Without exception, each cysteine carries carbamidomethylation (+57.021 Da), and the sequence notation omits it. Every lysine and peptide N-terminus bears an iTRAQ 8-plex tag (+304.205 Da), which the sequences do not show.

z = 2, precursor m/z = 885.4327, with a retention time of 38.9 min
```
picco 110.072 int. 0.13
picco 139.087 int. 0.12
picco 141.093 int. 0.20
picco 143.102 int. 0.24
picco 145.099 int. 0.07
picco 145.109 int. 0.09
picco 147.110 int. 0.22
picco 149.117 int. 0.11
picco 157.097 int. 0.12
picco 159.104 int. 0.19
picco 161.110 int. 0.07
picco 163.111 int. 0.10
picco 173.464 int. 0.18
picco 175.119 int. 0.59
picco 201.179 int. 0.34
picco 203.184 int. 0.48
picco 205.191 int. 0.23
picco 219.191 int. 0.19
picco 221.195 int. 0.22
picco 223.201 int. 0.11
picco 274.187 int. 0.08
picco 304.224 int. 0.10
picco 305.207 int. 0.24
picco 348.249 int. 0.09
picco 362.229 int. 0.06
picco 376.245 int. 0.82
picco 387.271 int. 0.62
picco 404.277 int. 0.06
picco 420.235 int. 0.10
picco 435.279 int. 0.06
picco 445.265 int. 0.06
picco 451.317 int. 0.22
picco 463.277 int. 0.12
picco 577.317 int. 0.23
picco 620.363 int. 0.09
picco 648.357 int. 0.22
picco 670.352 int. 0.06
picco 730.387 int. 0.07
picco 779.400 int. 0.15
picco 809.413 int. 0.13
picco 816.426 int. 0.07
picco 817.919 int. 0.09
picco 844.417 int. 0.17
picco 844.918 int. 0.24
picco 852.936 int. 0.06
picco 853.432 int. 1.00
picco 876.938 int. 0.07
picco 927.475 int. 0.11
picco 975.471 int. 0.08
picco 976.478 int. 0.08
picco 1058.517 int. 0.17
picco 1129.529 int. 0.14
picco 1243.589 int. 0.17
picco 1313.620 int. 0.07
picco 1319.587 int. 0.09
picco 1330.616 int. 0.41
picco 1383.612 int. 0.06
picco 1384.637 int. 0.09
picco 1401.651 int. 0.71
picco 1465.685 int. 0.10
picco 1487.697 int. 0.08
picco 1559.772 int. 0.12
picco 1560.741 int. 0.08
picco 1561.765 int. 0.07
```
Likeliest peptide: ASNAMM[Oxidation]NNNDLVR, more likely than not; or ASNAM[Oxidation]MNNNDLVR, less likely
Same sequence; the site is what is uncertain.
Organism: Sus scrofa
Precursor neutral mass: 1768.851 Da
Marked peaks (top candidate): y_1 175.119, y_2 274.187, a_1 348.249, b_1 376.245, y_3 387.271, a_2 435.279, b_2-H2O 445.265, b_2 463.277, b_3 577.317, a_4 620.363, b_4 648.357, y_6 730.387, b_5 779.400, y_7 844.417, precursor-CH4SO++ 853.432, b_7-CH4SO 976.478, b_10-CH4SO 1319.587, y_12-CH4SO 1330.616, b_10 1383.612

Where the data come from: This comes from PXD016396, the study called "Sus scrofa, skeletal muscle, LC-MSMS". Sampled organism(s): Sus scrofa domesticus. Experimental condition: run type: fraction series; strain: Duroc x Landrace x Large White crossbred; material: longissimus dorsi skeletal muscle; multiplexed diets: control (1.31% lysine), lysine deficiency (0.83% lysine), lysine rescue, pooled reference; fraction: 14. Protease: trypsin. Acquisition details: instrument Orbitrap Fusion, fragmentation HCD.